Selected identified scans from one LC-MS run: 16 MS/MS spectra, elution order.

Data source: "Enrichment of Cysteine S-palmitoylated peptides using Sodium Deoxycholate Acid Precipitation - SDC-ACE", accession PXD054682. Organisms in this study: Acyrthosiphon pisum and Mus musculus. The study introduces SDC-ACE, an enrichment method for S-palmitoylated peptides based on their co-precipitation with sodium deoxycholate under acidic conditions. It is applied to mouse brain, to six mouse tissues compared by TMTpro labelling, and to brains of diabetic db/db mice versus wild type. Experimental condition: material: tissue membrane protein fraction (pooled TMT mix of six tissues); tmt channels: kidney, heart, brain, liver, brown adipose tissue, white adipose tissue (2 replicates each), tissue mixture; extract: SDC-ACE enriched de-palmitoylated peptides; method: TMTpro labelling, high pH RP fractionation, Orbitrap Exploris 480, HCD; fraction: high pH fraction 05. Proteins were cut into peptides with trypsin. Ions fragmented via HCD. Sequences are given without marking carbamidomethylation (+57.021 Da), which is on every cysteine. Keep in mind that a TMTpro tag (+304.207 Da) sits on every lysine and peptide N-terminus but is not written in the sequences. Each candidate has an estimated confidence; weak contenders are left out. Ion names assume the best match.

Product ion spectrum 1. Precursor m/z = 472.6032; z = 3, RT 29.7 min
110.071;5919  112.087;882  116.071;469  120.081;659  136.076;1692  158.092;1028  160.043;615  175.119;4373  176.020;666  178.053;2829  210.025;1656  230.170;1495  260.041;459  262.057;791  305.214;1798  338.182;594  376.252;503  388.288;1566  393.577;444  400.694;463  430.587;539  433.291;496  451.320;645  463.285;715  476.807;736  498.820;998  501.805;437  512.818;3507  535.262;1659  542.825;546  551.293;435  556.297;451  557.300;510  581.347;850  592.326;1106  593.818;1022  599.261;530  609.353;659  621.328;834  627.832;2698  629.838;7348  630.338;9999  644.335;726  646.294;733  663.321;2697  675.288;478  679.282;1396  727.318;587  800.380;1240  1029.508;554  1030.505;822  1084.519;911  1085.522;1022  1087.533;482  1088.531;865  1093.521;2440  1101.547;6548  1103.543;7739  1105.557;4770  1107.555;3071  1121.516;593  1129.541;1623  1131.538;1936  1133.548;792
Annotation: 175.12 = y1; 679.28 = y6; 433.29 = b3^2; 476.81 = b4^2; 158.09 = y1-NH3; 112.09 = imm R-NH3; 305.21 = whole tag
Match: KGASCER
Certainty: probable
Mods: only the fixed ones

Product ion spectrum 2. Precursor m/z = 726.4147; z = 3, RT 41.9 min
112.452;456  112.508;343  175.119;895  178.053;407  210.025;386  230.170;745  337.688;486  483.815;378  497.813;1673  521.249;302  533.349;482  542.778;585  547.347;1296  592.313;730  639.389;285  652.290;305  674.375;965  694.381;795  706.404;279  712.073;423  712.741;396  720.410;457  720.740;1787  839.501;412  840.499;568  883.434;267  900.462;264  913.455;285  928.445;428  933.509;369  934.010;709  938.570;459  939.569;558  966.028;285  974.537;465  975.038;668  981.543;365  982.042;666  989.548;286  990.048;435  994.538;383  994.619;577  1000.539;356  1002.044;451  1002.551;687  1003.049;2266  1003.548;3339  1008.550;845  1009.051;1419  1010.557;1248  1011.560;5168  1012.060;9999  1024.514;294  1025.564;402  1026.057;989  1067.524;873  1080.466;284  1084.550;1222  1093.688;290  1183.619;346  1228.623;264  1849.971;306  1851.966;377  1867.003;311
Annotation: 175.12 = y1; 674.38 = y6; 337.69 = y6^2; 900.46 = y8; 1084.55 = y10; 542.78 = y10^2; 1183.62 = y11; 592.31 = y11^2; 994.62 = b4; 497.81 = b4^2; 1093.69 = b5; 547.35 = b5^2; 639.39 = b7^2; 883.43 = y8-NH3; 1067.52 = y10-NH3; 720.41 = precursor-H2O^3; 720.74 = precursor-NH3^3
Match: KAGEVPSPEAGRNTR
Certainty: probable
Mods: only the fixed ones

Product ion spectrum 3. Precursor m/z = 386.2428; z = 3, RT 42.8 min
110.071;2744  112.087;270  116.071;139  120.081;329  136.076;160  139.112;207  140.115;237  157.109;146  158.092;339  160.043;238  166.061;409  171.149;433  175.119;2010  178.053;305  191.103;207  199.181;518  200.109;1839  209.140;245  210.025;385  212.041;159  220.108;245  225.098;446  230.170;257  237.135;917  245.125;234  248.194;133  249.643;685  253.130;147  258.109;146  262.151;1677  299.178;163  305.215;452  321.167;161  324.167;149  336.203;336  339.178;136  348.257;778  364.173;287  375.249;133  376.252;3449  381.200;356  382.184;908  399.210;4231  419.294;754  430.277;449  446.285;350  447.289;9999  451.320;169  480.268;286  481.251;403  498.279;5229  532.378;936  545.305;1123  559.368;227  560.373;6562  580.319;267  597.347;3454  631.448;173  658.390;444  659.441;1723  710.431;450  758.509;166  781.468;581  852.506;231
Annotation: 175.12 = y1; 262.15 = y2; 399.21 = y3; 200.11 = y3^2; 498.28 = y4; 249.64 = y4^2; 597.35 = y5; 299.18 = y5^2; 710.43 = y6; 781.47 = y7; 376.25 = b1; 447.29 = b2; 560.37 = b3; 659.44 = b4; 758.51 = b5; 157.11 = y1-H2O; 158.09 = y1-NH3; 245.13 = y2-NH3; 381.20 = y3-H2O; 382.18 = y3-NH3; 191.10 = y3-H2O^2; 480.27 = y4-H2O; 481.25 = y4-NH3; 580.32 = y5-NH3; 348.26 = a1; 419.29 = a2; 532.38 = a3; 631.45 = a4; 209.14 = int VH-CO; 225.10 = int HS; 237.14 = int VH; 324.17 = int VHS; 336.20 = int VVH; 110.07 = imm H; 112.09 = imm R-NH3; 305.22 = whole tag
Match: AAIVVHSR
Certainty: confident
Mods: only the fixed ones

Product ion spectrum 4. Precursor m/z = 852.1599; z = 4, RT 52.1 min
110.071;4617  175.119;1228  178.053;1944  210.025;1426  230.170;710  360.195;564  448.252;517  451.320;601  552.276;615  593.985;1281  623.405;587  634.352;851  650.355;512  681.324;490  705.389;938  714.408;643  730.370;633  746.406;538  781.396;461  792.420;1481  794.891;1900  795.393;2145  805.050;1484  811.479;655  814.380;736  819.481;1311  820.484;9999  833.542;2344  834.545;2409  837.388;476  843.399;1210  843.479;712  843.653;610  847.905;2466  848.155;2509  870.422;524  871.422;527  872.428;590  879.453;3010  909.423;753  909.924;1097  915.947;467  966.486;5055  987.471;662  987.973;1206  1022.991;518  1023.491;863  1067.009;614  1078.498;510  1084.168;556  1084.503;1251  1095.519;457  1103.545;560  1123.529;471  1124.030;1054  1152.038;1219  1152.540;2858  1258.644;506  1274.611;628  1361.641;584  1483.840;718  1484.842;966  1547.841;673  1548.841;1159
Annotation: 175.12 = y1; 448.25 = y4; 634.35 = y6; 705.39 = y7; 792.42 = y8; 879.45 = y9; 966.49 = y10; 1103.55 = y11; 552.28 = y11^2; 1274.61 = y14; 1361.64 = y15; 681.32 = y15^2; 909.42 = y21^2; 650.36 = b8^2; 730.37 = b9^2; 794.89 = b10^2; 987.47 = b15^2; 1022.99 = b16^2; 1123.53 = b19^2; 1152.04 = b20^2; 847.91 = precursor-NH3^4; 110.07 = imm H; 795.39 = b10^2 iso1; 848.16 = precursor-NH3^4 iso1; 909.92 = y21^2 iso1; 987.97 = b15^2 iso1; 1023.49 = b16^2 iso1; 1124.03 = b19^2 iso1; 1152.54 = b20^2 iso1
Match: TSYYRNPLCEPGSSGASGGGHSSSASVSSVR
Certainty: confident
Mods: only the fixed ones

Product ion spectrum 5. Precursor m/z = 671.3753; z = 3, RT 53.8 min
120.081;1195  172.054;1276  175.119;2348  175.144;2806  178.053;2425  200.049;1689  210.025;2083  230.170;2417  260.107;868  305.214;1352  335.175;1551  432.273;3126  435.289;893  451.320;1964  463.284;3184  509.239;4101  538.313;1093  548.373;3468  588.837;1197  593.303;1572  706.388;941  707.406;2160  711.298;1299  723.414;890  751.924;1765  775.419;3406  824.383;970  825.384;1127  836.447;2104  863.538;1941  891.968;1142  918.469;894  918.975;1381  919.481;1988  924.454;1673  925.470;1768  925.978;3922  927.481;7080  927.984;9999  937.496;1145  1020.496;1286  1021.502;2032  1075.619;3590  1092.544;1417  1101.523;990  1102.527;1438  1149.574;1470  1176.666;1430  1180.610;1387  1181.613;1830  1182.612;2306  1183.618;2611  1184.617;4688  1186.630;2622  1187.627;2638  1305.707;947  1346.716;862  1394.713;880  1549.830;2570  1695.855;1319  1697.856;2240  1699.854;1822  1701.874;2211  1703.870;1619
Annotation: 175.12 = y1; 863.54 = y5; 432.27 = y5^2; 1075.62 = y7; 538.31 = y7^2; 1176.67 = y8; 588.84 = y8^2; 1305.71 = y9; 1549.83 = y11; 775.42 = y11^2; 463.28 = b2; 707.41 = b4; 836.45 = b5; 937.50 = b6; 1149.57 = b8; 919.48 = b6-H2O; 435.29 = a2; 120.08 = imm F; 305.21 = whole tag
Match: GTPFETPDQGKAR
Certainty: confident
Mods: only the fixed ones

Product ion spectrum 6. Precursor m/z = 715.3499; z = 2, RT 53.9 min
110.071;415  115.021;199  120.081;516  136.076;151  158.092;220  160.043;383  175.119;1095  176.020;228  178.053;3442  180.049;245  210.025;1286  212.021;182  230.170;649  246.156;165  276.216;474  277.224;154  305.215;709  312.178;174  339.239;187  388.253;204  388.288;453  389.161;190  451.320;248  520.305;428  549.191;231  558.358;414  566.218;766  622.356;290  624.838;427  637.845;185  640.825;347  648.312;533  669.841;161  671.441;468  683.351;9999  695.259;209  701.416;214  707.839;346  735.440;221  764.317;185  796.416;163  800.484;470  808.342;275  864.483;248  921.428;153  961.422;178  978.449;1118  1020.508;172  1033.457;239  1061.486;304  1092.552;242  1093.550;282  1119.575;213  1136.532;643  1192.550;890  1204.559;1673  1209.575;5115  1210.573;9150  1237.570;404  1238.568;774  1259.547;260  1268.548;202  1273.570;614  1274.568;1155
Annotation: 175.12 = y1; 246.16 = y2; 566.22 = y4; 695.26 = y5; 808.34 = y6; 921.43 = y7; 978.45 = y8; 622.36 = b3; 735.44 = b4; 864.48 = b5; 158.09 = y1-NH3; 389.16 = y3-NH3; 549.19 = y4-NH3; 961.42 = y8-NH3; 558.36 = b3-CH4SO; 671.44 = b4-CH4SO; 800.48 = b5-CH4SO; 1237.57 = b8-H2O; 683.35 = precursor-CH4SO^2; 305.22 = whole tag
Match: M(+15.99)GLLECCAR
Certainty: probable
Mods: oxidation on M1

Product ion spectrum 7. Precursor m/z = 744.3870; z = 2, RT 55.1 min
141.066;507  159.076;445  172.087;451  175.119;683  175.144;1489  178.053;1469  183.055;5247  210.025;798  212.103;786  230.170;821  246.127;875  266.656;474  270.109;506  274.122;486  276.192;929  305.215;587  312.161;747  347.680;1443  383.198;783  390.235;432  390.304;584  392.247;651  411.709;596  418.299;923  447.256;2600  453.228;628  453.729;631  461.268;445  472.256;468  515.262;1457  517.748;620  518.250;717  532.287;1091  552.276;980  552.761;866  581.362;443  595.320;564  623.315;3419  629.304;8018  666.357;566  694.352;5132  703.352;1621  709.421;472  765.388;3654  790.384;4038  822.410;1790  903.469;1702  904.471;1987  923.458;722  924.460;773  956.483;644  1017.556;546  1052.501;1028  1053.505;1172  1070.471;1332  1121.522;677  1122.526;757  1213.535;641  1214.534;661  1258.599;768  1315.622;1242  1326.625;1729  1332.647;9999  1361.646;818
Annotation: 175.12 = y1; 532.29 = y4; 1070.47 = y8; 418.30 = b1; 581.36 = b2; 709.42 = b3; 956.48 = b5; 515.26 = y4-NH3; 390.30 = a1; 305.22 = whole tag
Match: IYQCSPPYR
Certainty: probable
Mods: only the fixed ones

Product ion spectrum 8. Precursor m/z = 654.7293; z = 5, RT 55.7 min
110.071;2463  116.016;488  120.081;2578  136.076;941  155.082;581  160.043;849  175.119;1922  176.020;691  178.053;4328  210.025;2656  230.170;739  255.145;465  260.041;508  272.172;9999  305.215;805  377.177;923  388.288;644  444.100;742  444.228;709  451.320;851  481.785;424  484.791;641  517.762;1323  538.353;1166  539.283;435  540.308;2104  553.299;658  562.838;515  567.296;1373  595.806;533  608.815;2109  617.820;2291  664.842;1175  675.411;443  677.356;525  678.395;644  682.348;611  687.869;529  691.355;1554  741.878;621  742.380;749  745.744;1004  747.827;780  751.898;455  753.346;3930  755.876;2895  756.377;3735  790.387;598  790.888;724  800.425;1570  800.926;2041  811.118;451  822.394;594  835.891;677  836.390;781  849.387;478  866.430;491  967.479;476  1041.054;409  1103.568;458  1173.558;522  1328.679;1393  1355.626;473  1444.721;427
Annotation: 175.12 = y1; 272.17 = y2; 687.87 = y10^2; 751.90 = y12^2; 800.43 = y13^2; 444.23 = b4^2; 517.76 = b5^2; 567.30 = b6^2; 617.82 = b7^2; 691.36 = b8^2; 755.88 = b9^2; 835.89 = b10^2; 255.15 = y2-NH3; 608.82 = b7-H2O^2; 682.35 = b8-H2O^2; 155.08 = int PG; 110.07 = imm H; 120.08 = imm F; 305.22 = whole tag; 756.38 = b9^2 iso1; 800.93 = y13^2 iso1; 836.39 = b10^2 iso1
Match: RCHEFVTFECPGAGKGPQTDDPR
Certainty: confident
Mods: only the fixed ones

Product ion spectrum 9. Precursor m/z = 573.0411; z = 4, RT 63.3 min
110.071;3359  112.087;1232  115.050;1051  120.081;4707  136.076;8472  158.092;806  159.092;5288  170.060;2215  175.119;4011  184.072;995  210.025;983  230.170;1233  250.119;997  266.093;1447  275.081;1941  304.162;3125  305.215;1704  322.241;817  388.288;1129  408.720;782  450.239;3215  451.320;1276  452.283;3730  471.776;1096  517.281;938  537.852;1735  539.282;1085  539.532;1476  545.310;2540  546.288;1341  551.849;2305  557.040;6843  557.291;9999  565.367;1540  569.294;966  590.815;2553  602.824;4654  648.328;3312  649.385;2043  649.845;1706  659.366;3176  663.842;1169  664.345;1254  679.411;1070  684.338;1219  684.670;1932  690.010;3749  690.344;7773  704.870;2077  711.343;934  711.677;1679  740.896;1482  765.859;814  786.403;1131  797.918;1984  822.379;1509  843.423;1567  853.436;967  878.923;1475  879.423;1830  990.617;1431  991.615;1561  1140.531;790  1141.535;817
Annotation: 175.12 = y1; 304.16 = y2; 546.29 = y4; 408.72 = y6^2; 452.28 = b1; 565.37 = b2; 679.41 = b3; 663.84 = b8^2; 158.09 = y1-NH3; 557.04 = precursor-CH4SO^4; 112.09 = imm R-NH3; 120.08 = imm F; 305.22 = whole tag; 557.29 = precursor-CH4SO^4 iso1; 664.35 = b8^2 iso1
Match: FLNNFDRDM(+15.99)NRLEER
Certainty: confident
Mods: oxidation on M9

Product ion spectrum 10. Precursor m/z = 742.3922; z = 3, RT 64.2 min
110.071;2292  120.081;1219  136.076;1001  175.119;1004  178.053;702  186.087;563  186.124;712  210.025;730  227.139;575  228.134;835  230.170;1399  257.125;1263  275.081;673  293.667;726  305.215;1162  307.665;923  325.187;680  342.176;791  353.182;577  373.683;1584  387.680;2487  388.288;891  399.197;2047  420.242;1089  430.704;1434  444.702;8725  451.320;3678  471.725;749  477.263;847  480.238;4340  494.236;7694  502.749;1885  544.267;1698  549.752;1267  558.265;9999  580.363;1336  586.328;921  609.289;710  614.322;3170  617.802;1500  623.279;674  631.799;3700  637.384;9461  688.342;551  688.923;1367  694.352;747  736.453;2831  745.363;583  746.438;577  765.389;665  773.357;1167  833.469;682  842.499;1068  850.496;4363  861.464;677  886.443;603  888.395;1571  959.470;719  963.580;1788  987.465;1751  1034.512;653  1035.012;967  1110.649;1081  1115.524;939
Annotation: 451.32 = y1; 580.36 = y2; 637.38 = y3; 736.45 = y4; 850.50 = y5; 963.58 = y6; 1110.65 = y7; 420.24 = b1; 477.26 = b2; 614.32 = b3; 307.67 = b3^2; 387.68 = b4^2; 888.40 = b5; 444.70 = b5^2; 987.47 = b6; 494.24 = b6^2; 1115.52 = b7; 558.27 = b7^2; 631.80 = b8^2; 688.34 = b9^2; 745.36 = b10^2; 833.47 = y5-NH3; 549.75 = b7-NH3^2; 586.33 = a3; 959.47 = a6; 228.13 = int VQ; 275.08 = int CN; 342.18 = int NVQ; 110.07 = imm H; 120.08 = imm F; 305.22 = whole tag
Match: DGHCNVQFINVGEK
Certainty: confident
Mods: only the fixed ones

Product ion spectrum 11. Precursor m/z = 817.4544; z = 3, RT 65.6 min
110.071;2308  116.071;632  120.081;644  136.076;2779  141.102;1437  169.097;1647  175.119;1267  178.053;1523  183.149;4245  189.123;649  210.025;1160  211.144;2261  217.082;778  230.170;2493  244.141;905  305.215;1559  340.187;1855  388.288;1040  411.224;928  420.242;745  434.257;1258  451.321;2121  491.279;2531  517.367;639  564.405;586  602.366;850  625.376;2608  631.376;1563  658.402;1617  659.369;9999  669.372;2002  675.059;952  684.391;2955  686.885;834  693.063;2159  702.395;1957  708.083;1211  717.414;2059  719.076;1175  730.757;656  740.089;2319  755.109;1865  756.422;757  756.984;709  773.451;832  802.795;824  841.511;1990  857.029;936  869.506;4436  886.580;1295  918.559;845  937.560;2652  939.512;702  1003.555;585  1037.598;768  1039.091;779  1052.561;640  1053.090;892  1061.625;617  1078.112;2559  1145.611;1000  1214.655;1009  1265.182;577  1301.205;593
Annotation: 451.32 = y1; 564.41 = y2; 918.56 = y5; 420.24 = b1; 686.89 = b6^2; 136.08 = imm Y; 305.22 = whole tag
Match: DYLEKDCPEQLK
Certainty: probable
Mods: only the fixed ones

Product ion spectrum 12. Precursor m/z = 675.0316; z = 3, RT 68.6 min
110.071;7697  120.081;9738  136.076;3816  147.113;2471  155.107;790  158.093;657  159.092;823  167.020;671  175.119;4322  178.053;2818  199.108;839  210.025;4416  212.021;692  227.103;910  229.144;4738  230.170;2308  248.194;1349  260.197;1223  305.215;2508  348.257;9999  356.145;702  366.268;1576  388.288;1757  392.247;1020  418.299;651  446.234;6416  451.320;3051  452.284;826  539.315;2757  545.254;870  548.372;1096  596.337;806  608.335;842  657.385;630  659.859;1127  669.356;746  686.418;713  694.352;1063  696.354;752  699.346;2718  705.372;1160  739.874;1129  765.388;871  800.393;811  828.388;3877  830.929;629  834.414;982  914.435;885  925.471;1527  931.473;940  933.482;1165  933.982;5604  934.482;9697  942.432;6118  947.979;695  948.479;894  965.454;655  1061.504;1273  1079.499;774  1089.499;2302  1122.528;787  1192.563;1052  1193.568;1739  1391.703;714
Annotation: 175.12 = y1; 705.37 = y6; 834.41 = y7; 965.45 = y8; 1079.50 = y9; 418.30 = b1; 659.86 = b8^2; 739.87 = b9^2; 158.09 = y1-NH3; 686.42 = b3-NH3; 830.93 = b11-H2O^2; 669.36 = precursor-NH3^3; 305.22 = whole tag
Match: LRELQNMECVTAVR
Certainty: probable
Mods: only the fixed ones

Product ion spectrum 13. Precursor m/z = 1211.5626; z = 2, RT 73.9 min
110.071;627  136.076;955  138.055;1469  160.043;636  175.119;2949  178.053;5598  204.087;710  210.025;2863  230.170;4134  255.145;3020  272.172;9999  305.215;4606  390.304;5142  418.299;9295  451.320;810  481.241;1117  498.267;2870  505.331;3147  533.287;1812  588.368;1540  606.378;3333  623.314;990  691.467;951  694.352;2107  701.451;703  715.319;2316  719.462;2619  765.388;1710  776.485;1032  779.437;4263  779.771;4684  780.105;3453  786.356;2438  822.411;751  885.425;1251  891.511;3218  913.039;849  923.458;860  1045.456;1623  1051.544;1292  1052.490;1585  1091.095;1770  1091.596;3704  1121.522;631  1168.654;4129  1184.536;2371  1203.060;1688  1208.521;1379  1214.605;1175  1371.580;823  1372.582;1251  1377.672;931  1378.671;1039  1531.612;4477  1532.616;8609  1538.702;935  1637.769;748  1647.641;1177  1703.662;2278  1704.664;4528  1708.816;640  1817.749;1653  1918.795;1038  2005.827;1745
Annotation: 175.12 = y1; 272.17 = y2; 498.27 = y4; 715.32 = y6; 786.36 = y7; 885.43 = y8; 1045.46 = y9; 1208.52 = y10; 1371.58 = y11; 1531.61 = y12; 1703.66 = y14; 418.30 = b1; 505.33 = b2; 606.38 = b3; 719.46 = b4; 776.49 = b5; 891.51 = b6; 1051.54 = b7; 1214.61 = b8; 1377.67 = b9; 255.15 = y2-NH3; 481.24 = y4-NH3; 588.37 = b3-H2O; 701.45 = b4-H2O; 390.30 = a1; 691.47 = a4; 1203.06 = precursor-NH3^2; 136.08 = imm Y; 305.22 = whole tag; 1372.58 = y11 iso1; 1378.67 = b9 iso1; 1704.66 = y14 iso1
Match: ISTLGDCYYCVAGCPEPR
Certainty: confident
Mods: only the fixed ones

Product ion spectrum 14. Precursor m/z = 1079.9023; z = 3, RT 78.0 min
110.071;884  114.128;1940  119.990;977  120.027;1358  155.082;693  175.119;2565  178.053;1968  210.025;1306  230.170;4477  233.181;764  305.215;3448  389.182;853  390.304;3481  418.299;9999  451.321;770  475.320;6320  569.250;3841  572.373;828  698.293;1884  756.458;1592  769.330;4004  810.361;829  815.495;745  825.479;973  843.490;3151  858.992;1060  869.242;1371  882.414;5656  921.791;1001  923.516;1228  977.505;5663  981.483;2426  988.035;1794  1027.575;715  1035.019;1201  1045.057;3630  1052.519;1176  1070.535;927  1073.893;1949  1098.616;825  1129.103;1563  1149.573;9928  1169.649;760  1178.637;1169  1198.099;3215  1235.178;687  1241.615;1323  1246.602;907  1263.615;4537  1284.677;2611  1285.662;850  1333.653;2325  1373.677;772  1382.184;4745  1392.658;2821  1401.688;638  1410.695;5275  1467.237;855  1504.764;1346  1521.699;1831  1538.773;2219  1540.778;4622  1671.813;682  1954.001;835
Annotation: 175.12 = y1; 569.25 = y4; 698.29 = y5; 769.33 = y6; 882.41 = y7; 981.48 = y8; 1052.52 = y9; 1149.57 = y10; 1263.62 = y11; 1392.66 = y12; 1521.70 = y13; 1954.00 = y14; 977.51 = y14^2; 1035.02 = y15^2; 1070.54 = y16^2; 1198.10 = y19^2; 1241.62 = y20^2; 1333.65 = y22^2; 1382.18 = y23^2; 921.79 = y23^3; 1410.70 = y24^2; 418.30 = b1; 475.32 = b2; 572.37 = b3; 756.46 = b5; 843.49 = b6; 1027.58 = b8; 1098.62 = b9; 1169.65 = b10; 1284.68 = b11; 858.99 = b12^2; 923.52 = b13^2; 988.04 = b14^2; 1045.06 = b15^2; 1129.10 = b17^2; 1178.64 = b18^2; 1235.18 = b19^2; 1373.68 = y23-NH3^2; 1401.69 = y24-H2O^2; 825.48 = b6-H2O; 390.30 = a1; 815.50 = a6; 1073.89 = precursor-H2O^3; 155.08 = int GP; 305.22 = whole tag
Match: LGPPSSPSAADKEENPAVLAESCFR
Certainty: probable
Mods: only the fixed ones

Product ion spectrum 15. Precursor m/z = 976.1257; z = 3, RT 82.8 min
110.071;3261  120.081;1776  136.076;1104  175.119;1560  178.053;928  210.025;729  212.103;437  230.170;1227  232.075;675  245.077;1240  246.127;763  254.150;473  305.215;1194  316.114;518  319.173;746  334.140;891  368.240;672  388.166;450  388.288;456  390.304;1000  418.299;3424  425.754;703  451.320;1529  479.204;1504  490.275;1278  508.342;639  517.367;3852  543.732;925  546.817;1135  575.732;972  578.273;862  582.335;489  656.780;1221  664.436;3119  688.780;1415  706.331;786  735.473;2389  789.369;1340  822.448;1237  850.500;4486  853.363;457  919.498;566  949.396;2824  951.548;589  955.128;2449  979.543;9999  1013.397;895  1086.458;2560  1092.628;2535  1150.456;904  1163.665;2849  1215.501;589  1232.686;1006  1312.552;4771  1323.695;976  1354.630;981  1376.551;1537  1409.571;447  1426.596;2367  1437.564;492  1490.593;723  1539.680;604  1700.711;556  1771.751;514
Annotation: 175.12 = y1; 319.17 = y3; 479.20 = y4; 578.27 = y5; 706.33 = y6; 853.36 = y7; 1013.40 = y8; 1150.46 = y9; 575.73 = y9^2; 1376.55 = y11; 688.78 = y11^2; 1490.59 = y12; 418.30 = b1; 517.37 = b2; 664.44 = b3; 735.47 = b4; 850.50 = b5; 979.54 = b6; 1092.63 = b7; 1163.67 = b8; 1323.70 = b9; 789.37 = y7-CH4SO; 949.40 = y8-CH4SO; 1086.46 = y9-CH4SO; 543.73 = y9-CH4SO^2; 1215.50 = y10-CH4SO; 1312.55 = y11-CH4SO; 656.78 = y11-CH4SO^2; 1426.60 = y12-CH4SO; 1539.68 = y13-CH4SO; 390.30 = a1; 951.55 = a6; 212.10 = int NP; 232.08 = int AC; 245.08 = int DE; 316.11 = int ADE; 334.14 = int FAD; 388.17 = int CIN; 110.07 = imm H; 120.08 = imm F; 305.22 = whole tag
Match: IVFADEIACINPEHCM(+15.99)QVCGSR
Certainty: confident
Mods: oxidation on M16

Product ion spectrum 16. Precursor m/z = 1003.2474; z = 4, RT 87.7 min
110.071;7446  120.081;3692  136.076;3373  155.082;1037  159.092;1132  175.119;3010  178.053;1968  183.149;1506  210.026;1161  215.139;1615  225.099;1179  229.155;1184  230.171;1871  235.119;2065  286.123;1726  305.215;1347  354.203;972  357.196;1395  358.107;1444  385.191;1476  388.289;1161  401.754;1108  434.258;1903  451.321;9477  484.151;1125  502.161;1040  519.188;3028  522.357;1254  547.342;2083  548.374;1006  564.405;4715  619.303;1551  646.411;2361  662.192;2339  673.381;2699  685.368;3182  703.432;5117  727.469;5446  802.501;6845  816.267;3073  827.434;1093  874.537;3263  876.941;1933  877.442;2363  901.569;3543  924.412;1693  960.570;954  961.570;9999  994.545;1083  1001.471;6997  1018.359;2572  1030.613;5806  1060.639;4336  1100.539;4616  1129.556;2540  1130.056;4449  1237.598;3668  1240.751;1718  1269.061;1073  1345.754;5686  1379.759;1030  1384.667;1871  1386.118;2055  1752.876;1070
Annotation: 175.12 = y1; 685.37 = y5; 1001.47 = y8; 1100.54 = y9; 1237.60 = y10; 619.30 = y10^2; 1384.67 = y11; 1752.88 = y15; 876.94 = y15^2; 434.26 = b1; 547.34 = b2; 646.41 = b3; 703.43 = b4; 802.50 = b5; 901.57 = b6; 1030.61 = b7; 1240.75 = b9; 1129.56 = b17^2; 235.12 = int PH; 110.07 = imm H; 120.08 = imm F; 136.08 = imm Y; 305.22 = whole tag; 877.44 = y15^2 iso1; 1130.06 = b17^2 iso1
Match: EIVGVVEPLPHDETYCDPASLFHVSNDYSFIR
Certainty: probable
Mods: only the fixed ones